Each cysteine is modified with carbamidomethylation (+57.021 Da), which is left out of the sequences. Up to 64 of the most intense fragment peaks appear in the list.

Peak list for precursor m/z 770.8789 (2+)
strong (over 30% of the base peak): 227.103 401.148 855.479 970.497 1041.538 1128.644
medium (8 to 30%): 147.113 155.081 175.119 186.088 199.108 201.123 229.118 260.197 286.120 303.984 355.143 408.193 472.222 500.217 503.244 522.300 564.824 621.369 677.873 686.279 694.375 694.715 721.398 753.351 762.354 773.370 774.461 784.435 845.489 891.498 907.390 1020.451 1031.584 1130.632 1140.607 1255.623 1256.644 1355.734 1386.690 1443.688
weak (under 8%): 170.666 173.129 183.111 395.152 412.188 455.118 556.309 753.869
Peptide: PGMDVADAYVTFVR (99%)
Mods: none; Elemental formula: C69H105N17O21S; Monoisotopic mass: 1539.7392 Da; Precursor mass error: +2.6 ppm; Matched intensity: 49%; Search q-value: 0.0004; Protein: Calcium dependent secretion activator (CADPS, A0A3Q1M9W5); Location: 1240-1253; Organism: Bos taurus; Measured neutral mass: 1539.743 Da
Labelled peaks:
1041.54	y9
401.15	b4
970.50	y8
855.48	y7
1255.62	y11
155.08	b2
1140.61	y10
500.22	b5
1443.69	y13
472.22	a5
175.12	y1
201.12	internal VT
621.37	y5
286.12	b3
784.44	y6
522.30	y4
762.35	p-NH3++
686.28	b7
173.13	internal VT-CO
183.11	internal VT-H2O

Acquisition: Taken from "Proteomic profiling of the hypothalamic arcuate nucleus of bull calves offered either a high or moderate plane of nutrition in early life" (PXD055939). Taxonomy: Bos taurus. Tissue homogenised with beads, protein extracted and digested with the PreOmics iST kit; peptides in 3% acetonitrile/0.1% formic acid analysed by label-free nanoLC-MS/MS on an M-Class UPLC coupled to a Q Exactive HF-X; MaxQuant/Andromeda search. Sample conditions: material: hypothalamic arcuate nucleus. Peptides were produced with trypsin as the protease. How were the ions fragmented? By HCD.